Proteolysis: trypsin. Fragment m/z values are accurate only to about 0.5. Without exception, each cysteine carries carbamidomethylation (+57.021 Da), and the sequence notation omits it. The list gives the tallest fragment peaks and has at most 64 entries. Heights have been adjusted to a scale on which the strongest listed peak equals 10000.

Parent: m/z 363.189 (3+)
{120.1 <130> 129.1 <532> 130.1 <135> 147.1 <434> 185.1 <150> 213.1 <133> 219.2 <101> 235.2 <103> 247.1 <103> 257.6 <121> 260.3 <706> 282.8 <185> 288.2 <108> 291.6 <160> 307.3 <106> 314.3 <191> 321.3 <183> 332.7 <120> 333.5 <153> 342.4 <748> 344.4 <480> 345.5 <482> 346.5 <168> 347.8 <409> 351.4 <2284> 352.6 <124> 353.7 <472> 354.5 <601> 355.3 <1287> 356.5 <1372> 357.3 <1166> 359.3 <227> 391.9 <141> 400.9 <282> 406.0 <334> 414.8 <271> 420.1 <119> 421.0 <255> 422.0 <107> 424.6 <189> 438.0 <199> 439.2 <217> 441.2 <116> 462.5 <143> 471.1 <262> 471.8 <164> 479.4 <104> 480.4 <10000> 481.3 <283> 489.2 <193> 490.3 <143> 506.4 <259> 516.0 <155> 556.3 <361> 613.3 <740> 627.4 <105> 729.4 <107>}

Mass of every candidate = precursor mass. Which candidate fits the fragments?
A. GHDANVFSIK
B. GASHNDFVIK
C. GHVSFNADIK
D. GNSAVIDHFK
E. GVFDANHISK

B. Number of matched b and y ions: 7 for A, 12 for B, 9 for C, 4 for D and 4 for E.

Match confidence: confident
Ion assignments:
ion	m/z
y1+	147.1
y2+	260.3
y3+	359.3
b8++	414.8
y8++	480.4
y4+	506.4